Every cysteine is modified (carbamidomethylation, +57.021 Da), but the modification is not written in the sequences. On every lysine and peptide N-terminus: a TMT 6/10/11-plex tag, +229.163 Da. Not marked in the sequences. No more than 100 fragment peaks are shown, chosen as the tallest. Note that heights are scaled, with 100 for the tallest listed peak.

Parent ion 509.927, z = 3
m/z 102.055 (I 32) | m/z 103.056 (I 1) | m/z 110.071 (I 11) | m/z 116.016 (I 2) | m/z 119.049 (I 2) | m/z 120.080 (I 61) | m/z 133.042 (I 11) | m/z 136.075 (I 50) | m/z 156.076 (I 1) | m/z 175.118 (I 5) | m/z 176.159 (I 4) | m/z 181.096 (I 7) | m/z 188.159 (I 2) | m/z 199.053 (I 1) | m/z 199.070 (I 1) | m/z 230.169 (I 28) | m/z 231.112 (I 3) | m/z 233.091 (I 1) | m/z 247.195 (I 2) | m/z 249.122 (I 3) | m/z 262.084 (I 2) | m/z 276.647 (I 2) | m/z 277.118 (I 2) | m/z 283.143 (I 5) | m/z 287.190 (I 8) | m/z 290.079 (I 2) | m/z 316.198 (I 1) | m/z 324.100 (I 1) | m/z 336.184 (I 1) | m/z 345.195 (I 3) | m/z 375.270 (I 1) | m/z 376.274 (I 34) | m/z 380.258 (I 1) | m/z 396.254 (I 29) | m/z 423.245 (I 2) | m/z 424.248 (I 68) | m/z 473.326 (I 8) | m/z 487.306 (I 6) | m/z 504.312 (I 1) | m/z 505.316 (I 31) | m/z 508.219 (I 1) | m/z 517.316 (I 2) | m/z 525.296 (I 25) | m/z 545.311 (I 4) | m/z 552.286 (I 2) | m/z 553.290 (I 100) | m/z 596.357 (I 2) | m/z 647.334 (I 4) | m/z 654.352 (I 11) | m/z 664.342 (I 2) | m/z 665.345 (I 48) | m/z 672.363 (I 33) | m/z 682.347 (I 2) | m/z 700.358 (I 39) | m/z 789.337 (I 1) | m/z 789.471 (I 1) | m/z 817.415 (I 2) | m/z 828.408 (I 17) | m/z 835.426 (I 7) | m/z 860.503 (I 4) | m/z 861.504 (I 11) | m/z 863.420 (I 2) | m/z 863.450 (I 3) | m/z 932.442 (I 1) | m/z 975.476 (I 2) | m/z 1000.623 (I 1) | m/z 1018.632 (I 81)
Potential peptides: {"GHEFYCEK": "near certain, 99%"}
Modified residues: only the fixed ones | Theoretical neutral mass: 1526.7593 Da | Matched intensity: 78% | Bonds covered: 7 of 7 | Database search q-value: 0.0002
Fragment ions: 102.06 imm(E) | 110.07 imm(H) | 120.08 imm(F) | 133.04 imm(C(cam)) | 136.08 imm(Y) | 230.17 whole tag | 249.12 internal EF-CO | 262.08 internal CE-CO | 277.12 internal EF | 287.19 b1 | 290.08 internal CE | 324.10 internal YC | 376.27 y1 | 396.25 a2 | 424.25 b2 | 487.31 y2-H2O | 505.32 y2 | 525.30 a3 | 553.29 b3 | 647.33 y3-H2O | 665.35 y3 | 672.36 a4 | 682.35 b4-H2O | 700.36 b4 | 828.41 y4 | 835.43 a5 | 863.42 b5 | 975.48 y5

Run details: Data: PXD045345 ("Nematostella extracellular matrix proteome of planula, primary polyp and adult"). The specimen is from Nematostella vectensis. Conditions of this sample: material: decellularized mesoglea (extracellular matrix). Peptides were generated by digestion with trypsin. Note that the instrument was Q Exactive.